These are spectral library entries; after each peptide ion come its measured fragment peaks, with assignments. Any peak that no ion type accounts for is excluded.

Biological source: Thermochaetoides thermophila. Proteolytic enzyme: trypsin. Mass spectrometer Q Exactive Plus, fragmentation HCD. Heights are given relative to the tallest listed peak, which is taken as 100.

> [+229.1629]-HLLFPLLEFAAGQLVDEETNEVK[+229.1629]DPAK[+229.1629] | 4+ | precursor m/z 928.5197
```text
[120.080, 19] "imm. F"
[183.148, 7] "internal PL-CO"
[186.086, 6] "internal GQ"
[211.143, 7] "internal PL"
[230.169, 13] "cleaved tag"
[243.133, 8] "internal LE"
[257.123, 7] "internal AGQ"
[324.226, 7] "internal PLL"
[367.228, 7] "b1"
[370.736, 19] "b4(2+)"
[376.274, 23] "y1"
[419.261, 29] "b5(2+)"
[447.311, 7] "y2"
[453.268, 15] "internal PLLE"
[475.803, 47] "b6(2+)"
[480.311, 9] "b2"
[508.827, 13] "y5(2+)"
[532.346, 23] "b7(2+)"
[544.364, 98] "y3"
[558.361, 8] "y6(2+)"
[593.396, 33] "b3"
[596.867, 91] "b8(2+)"
[600.340, 9] "internal PLLEF"
[659.393, 12] "y4"
[670.401, 32] "b9(2+)"
[679.905, 8] "y8(2+)"
[705.919, 26] "b10(2+)"
[730.427, 16] "y9(2+)"
[740.464, 100] "b4"
[794.950, 19] "y10(2+)"
[833.974, 8] "b13(2+)"
[850.962, 7] "y11-NH3(2+)"
[859.468, 28] "y11(2+)"
[916.983, 51] "y12(2+)"
[950.600, 28] "b6"
[966.517, 61] "y13(2+)"
[1016.647, 7] "y5"
[1023.057, 29] "y14(2+)"
[1063.678, 16] "b7"
[1078.577, 10] "y15-NH3(2+)"
[1087.089, 9] "y15(2+)"
[1107.090, 12] "y16-NH3(2+)"
[1115.598, 50] "y16(2+)"
[1142.607, 9] "y17-NH3(2+)"
[1151.117, 23] "y17(2+)"
[1192.723, 28] "b8"
[1340.796, 7] "y8-H2O"
```
Probability correct: 0.99

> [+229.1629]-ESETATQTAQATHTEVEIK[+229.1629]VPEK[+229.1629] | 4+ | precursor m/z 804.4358
```text
[110.071, 16] "imm. H"
[230.169, 24] "cleaved tag"
[239.113, 10] "internal TH"
[376.274, 15] "y1"
[529.850, 9] "y5(2+)"
[575.287, 15] "b3"
[586.393, 20] "y6(2+)"
[589.684, 14] "y11(3+)"
[602.370, 85] "y3"
[650.914, 18] "y7(2+)"
[676.334, 19] "b4"
[700.449, 27] "y8(2+)"
[701.440, 26] "y4"
[713.412, 9] "y15(3+)"
[747.369, 51] "b5"
[764.970, 38] "y9(2+)"
[799.937, 52] "precursor-H2O(4+)"
[800.187, 91] "precursor-NH3(4+)"
[800.437, 82] "precursor-NH3(4+) isotope"
[815.493, 100] "y10(2+)"
[830.409, 15] "b6-H2O"
[838.773, 15] "b19(3+)"
[843.911, 11] "b14(2+)"
[848.418, 41] "b6"
[871.797, 22] "b20(3+)"
[875.016, 9] "y11-H2O(2+)"
[884.023, 67] "y11(2+)"
[908.430, 10] "b15(2+)"
[934.547, 60] "y12(2+)"
[957.962, 8] "b16(2+)"
[958.467, 13] "b7-H2O"
[970.066, 40] "y13(2+)"
[976.477, 28] "b7"
[1022.484, 10] "b17(2+)"
[1025.588, 15] "y14-NH3(2+)"
[1034.094, 23] "y14(2+)"
[1058.693, 10] "y5"
[1069.612, 19] "y15(2+)"
[1077.525, 18] "b8"
[1120.133, 14] "y16(2+)"
[1148.560, 21] "b9"
[1276.625, 10] "b10"
[1347.657, 9] "b11"
[1448.698, 9] "b12"
```
Probability correct: 0.99

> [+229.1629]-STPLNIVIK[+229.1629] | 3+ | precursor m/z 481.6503
```text
[185.165, 4] "internal IV-CO"
[200.139, 5] "internal LN-CO"
[213.159, 1] "internal IV"
[228.133, 2] "internal LN"
[230.169, 11] "cleaved tag"
[317.201, 2] "b1"
[325.186, 3] "internal PLN"
[376.274, 51] "y1"
[390.254, 2] "a2"
[400.238, 4] "b2-H2O"
[418.249, 40] "b2"
[487.305, 3] "a3"
[489.358, 93] "y2"
[588.427, 42] "y3"
[600.390, 6] "a4"
[628.385, 31] "b4"
[701.510, 5] "y4"
[714.434, 9] "a5"
[742.428, 100] "b5"
[815.556, 3] "y5"
[827.517, 5] "a6"
[838.484, 2] "b6-NH3"
[855.511, 16] "b6"
[937.561, 1] "b7-NH3"
[954.587, 2] "b7"
```
Probability correct: 0.99

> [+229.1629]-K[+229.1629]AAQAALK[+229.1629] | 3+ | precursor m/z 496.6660
```text
[230.170, 78] "cleaved tag"
[294.217, 19] "b1(2+)"
[329.735, 35] "b2(2+)"
[365.254, 64] "b3(2+)"
[376.275, 100] "y1"
[429.283, 100] "b4(2+)"
[464.802, 82] "b5(2+)"
[489.360, 59] "y2"
[490.660, 15] "precursor-H2O(3+)"
[490.993, 52] "precursor-NH3(3+)"
[500.319, 89] "b6(2+)"
[556.862, 38] "b7(2+)"
[560.396, 67] "y3"
[631.433, 67] "y4"
[729.504, 13] "b3"
[759.499, 22] "y5"
[830.528, 16] "y6"
[901.568, 17] "y7"
[928.598, 12] "b5"
[999.635, 15] "b6"
```
Probability correct: 0.99